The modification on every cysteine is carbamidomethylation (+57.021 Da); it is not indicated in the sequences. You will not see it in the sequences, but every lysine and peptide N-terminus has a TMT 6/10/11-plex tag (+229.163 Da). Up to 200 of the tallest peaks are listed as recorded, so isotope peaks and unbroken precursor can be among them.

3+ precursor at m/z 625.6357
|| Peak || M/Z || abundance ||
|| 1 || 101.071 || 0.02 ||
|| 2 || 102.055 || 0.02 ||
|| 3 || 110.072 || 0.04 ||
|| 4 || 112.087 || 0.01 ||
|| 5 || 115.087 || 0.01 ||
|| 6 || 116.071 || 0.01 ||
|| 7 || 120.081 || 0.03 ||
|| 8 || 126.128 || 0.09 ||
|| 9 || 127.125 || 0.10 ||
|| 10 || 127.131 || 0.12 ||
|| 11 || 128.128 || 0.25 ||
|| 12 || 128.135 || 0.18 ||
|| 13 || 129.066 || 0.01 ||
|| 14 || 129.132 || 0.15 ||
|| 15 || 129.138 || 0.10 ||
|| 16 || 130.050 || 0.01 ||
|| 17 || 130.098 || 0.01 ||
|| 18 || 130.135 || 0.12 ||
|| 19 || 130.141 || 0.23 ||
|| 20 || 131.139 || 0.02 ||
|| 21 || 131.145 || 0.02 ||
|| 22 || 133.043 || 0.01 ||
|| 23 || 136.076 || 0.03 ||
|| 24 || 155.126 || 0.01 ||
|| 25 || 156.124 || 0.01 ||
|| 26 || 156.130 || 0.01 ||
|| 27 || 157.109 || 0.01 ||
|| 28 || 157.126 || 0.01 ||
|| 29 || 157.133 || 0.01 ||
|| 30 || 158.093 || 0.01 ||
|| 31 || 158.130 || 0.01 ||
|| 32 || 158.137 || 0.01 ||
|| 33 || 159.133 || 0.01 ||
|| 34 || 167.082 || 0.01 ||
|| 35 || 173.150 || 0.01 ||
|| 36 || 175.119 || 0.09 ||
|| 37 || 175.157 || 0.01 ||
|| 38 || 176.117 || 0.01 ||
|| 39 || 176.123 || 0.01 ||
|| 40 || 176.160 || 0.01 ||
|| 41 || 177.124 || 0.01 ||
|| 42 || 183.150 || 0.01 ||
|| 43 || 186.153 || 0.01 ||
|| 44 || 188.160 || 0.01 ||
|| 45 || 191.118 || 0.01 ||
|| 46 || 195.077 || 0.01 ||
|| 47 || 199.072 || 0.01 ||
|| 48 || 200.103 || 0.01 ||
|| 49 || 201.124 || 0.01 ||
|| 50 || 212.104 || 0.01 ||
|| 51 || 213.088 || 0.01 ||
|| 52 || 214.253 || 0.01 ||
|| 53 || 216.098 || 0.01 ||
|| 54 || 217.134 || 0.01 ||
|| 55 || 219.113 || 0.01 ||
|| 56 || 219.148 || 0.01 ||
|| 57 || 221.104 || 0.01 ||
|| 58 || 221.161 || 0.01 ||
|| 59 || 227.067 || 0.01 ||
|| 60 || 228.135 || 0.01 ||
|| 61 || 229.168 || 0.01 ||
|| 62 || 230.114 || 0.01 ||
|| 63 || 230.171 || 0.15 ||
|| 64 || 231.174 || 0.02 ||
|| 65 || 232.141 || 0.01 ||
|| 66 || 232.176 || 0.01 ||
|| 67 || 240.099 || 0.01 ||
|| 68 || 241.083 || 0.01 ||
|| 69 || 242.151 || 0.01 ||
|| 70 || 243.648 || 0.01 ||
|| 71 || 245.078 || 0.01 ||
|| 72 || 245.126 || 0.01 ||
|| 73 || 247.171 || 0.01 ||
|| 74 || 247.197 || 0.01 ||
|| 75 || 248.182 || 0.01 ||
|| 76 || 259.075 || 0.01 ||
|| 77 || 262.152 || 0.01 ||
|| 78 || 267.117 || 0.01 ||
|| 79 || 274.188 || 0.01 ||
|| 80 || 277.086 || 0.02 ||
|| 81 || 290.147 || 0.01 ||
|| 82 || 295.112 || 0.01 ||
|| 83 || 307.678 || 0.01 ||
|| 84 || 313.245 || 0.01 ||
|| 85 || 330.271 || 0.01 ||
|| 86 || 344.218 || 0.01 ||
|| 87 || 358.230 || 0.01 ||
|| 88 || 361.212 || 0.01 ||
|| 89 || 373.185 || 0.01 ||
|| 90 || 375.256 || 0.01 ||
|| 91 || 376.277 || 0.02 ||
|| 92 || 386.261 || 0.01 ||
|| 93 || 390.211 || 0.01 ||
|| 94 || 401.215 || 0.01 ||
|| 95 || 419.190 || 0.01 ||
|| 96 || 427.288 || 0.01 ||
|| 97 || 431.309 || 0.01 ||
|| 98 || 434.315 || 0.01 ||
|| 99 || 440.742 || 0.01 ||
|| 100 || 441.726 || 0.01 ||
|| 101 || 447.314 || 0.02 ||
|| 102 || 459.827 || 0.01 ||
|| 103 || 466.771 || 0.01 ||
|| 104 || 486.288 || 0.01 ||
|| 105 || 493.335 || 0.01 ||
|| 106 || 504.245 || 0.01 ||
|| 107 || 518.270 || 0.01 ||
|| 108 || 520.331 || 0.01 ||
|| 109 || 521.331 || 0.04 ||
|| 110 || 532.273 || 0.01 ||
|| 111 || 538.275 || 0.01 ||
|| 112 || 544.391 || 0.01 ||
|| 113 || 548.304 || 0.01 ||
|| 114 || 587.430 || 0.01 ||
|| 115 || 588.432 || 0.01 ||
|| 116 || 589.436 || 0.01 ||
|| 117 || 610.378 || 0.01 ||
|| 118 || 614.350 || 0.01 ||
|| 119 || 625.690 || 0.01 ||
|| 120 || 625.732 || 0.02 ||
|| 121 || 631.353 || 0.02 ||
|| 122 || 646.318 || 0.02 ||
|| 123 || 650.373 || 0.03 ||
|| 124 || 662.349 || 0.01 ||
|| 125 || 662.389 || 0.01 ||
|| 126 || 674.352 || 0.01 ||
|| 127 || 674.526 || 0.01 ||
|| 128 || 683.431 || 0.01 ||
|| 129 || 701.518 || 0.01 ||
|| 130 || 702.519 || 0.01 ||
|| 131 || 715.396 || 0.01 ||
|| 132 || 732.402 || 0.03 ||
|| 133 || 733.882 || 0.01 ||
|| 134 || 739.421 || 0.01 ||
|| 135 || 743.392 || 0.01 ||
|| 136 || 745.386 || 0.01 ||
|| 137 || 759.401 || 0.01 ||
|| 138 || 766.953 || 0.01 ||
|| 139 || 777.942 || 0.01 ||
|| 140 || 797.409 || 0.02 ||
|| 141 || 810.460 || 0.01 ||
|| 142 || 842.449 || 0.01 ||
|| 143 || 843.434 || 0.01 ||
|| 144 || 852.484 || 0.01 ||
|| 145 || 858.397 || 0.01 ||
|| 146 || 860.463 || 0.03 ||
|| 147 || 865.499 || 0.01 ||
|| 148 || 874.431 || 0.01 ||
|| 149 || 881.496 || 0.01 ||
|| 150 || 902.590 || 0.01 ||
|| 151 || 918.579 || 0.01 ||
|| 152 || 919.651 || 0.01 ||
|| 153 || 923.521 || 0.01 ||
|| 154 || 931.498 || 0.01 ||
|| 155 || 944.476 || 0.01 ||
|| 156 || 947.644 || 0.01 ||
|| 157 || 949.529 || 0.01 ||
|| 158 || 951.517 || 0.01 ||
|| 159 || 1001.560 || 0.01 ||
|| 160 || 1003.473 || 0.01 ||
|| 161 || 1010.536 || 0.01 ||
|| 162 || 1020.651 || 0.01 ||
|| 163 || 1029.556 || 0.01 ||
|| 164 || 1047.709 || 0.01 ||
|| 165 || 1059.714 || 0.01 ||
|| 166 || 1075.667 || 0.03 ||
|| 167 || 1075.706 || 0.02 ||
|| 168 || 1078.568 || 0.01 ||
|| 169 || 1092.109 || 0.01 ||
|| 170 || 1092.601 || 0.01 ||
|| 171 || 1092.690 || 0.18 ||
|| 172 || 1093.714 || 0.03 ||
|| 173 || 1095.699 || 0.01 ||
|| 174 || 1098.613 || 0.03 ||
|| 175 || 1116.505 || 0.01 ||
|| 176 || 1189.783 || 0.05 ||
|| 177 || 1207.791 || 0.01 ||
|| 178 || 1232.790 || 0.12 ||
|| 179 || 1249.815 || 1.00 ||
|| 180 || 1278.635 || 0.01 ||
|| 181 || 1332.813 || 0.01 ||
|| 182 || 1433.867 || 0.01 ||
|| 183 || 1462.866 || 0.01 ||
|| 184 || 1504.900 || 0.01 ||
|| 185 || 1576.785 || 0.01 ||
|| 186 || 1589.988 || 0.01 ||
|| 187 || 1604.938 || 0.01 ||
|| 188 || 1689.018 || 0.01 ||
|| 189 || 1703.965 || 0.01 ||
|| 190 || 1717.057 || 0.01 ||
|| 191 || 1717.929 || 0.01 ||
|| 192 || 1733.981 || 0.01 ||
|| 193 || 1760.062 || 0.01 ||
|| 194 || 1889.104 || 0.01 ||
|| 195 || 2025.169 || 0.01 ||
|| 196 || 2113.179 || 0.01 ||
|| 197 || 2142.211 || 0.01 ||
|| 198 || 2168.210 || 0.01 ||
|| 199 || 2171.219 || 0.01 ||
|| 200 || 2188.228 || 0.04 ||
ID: QQQEEEDLNLEDR - 0.90
Molecular formula: C73[13C]4H124N21[15N]O32
Protein match: G patch domain-containing protein 4 (GPATCH4, Q5T3I0)
Species: Homo sapiens
Measured neutral mass: 1873.885 Da
Assignments:
175.119,y1
290.147,y2
419.190,y3
532.273,y4
646.318,y5
759.401,y6
874.431,y7
1003.473,y8
358.230,b1
486.288,b2
614.350,b3
743.392,b4
1116.505,b7
157.109,y1-18
158.093,y1-17
715.396,a4
101.071,immonium Q
102.055,immonium E
112.087,immonium R-17
230.171,tag ion
126.128,reporter ion
127.125,reporter ion
127.131,reporter ion
128.128,reporter ion
128.135,reporter ion
129.132,reporter ion
129.138,reporter ion
130.135,reporter ion
130.141,reporter ion
131.139,reporter ion
131.145,reporter ion
176.123,y1 M+1
177.124,y1 M+2
231.174,tag ion M+1
232.176,tag ion M+2

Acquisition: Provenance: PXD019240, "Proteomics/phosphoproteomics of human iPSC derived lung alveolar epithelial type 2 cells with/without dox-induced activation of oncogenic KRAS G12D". Source species: Homo sapiens. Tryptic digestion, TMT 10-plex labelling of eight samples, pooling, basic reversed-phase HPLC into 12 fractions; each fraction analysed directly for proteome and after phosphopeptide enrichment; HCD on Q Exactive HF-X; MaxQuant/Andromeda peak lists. The sample: strain: iPSC line with NKX2-1 GFP and SFTPC tdTomato reporters; material: iPSC-derived alveolar epithelial type 2 cells; genotype: doxycycline-inducible KRAS G12D in AAVS1; extract: whole proteome; tmt mix: doxycycline vs vehicle. Protease for the digest: trypsin. Instrument | Q Exactive HF-X. Fragment m/z values are singly charged equivalents where a charge could be assigned, and as recorded otherwise.